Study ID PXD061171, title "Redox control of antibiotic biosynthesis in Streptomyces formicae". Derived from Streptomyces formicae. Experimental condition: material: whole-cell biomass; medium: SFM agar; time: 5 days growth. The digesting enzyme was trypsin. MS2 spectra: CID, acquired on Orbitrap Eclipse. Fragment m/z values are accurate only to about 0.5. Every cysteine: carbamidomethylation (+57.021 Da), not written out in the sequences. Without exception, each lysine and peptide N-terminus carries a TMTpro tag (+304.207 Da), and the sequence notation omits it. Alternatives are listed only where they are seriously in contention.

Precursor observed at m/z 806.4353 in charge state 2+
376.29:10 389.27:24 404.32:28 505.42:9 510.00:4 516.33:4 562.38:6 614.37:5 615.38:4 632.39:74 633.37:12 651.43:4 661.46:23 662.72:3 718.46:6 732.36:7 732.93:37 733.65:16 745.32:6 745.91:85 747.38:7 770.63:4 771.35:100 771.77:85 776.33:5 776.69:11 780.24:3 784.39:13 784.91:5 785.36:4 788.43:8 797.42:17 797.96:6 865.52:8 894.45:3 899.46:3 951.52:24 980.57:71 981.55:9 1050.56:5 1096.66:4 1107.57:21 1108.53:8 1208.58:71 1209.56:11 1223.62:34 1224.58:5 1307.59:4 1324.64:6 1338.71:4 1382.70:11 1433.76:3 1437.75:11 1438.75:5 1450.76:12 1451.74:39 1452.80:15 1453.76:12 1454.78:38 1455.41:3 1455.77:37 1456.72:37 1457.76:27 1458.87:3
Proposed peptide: VTGVGFDQDTLR
Match confidence: firm, 99%
Calculated mass: 1610.8589 Da | Error: -1.8 ppm | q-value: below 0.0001 | Measured neutral mass: 1610.856 Da | Residues whose order the peaks leave open: Q8-D9
What each peak is: y3 at 389.27; y5 at 632.39; y6 at 747.38; y7 at 894.45; y8 at 951.52; y9 at 1050.56; y10 at 1107.57; y11 at 1208.58; b1 at 404.32; b2 at 505.42; b3 at 562.38; b4 at 661.46; b5 at 718.46; b6 at 865.52; b7 at 980.57; b9 at 1223.62; b10 at 1324.64; b11 at 1437.75; y5-H2O at 614.37; b10-NH3 at 1307.59; a1 at 376.29; parent-H2O++ at 797.42; y5 13C at 633.37; b7 13C at 981.55; y11 13C at 1209.56; b9 13C at 1224.58; b11 13C at 1438.75